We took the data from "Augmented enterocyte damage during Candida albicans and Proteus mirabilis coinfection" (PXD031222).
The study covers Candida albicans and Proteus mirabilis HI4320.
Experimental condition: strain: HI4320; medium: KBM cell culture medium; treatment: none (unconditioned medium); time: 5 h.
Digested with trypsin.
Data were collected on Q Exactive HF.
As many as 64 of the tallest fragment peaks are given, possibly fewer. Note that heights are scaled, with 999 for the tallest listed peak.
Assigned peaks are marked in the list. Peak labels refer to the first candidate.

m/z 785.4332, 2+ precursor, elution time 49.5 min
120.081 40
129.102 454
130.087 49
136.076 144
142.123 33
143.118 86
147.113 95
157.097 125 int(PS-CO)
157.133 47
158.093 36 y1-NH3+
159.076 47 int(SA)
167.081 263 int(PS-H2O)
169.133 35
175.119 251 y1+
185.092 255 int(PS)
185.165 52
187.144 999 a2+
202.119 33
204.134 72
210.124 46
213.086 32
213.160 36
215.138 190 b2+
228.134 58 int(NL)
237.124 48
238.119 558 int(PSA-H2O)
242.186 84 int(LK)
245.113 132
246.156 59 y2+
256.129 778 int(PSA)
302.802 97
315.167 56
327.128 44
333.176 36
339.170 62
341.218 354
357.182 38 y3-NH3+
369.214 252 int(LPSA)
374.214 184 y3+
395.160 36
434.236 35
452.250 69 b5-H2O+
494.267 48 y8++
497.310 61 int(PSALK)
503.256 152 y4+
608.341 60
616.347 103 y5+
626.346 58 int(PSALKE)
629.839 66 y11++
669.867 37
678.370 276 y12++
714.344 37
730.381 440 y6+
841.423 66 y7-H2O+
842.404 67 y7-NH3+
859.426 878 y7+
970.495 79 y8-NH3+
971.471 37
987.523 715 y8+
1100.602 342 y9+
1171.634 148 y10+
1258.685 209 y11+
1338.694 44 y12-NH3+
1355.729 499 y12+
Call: TLPSALKENLEQAR
Confidence: 99%
Modifications: none; Elemental formula: C67H116N20O23; Monoisotopic mass: 1568.8522 Da; Share of listed intensity explained: 79%; Bonds covered: 12 of 13; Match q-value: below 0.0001; Source protein: Acetate operon repressor (iclR, B4EYS3); Residues: 195-208; Measured neutral mass: 1568.852 Da; Residues the ladder does not order: T1-L2